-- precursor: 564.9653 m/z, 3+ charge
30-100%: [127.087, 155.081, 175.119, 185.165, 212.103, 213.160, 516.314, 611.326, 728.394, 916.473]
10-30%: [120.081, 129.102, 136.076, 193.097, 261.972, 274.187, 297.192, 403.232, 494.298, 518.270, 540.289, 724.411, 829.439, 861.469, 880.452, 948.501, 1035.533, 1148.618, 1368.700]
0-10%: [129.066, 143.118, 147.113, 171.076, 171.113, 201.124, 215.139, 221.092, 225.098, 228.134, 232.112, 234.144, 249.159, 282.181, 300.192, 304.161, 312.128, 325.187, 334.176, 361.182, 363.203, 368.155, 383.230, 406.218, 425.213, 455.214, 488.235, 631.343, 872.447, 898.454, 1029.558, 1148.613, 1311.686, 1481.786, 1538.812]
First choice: GPGLGYLSSHIAHVER, very strong
Modified residues: none
Calculated monoisotopic mass: 1691.8744 Da
Bonds covered: 14 of 15
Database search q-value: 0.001
Species: Canis lupus
Peptide ends: one end was not made by the enzyme
Peak assignments:
a2: 127.09
immonium Y: 136.08
b2: 155.08
y1: 175.12
b3: 212.10
internal-GLG: 228.13
a4: 297.19
y2: 304.16
internal-SSH: 312.13
b4: 325.19
internal-LGY: 334.18
y3: 403.23
internal-LSSH: 425.21
y9(2+): 518.27
y4: 540.29
y5: 611.33
y6: 724.41
y7: 861.47
y8: 948.50
y9: 1035.53
y10: 1148.62
y11: 1311.69
y12: 1368.70
y13: 1481.79
y14: 1538.81

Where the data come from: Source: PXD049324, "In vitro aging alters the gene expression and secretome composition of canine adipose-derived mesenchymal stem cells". The sample analysed here came from Canis lupus familiaris. Cleavage enzyme: trypsin. Tandem mass spectra were obtained on Q Exactive Plus.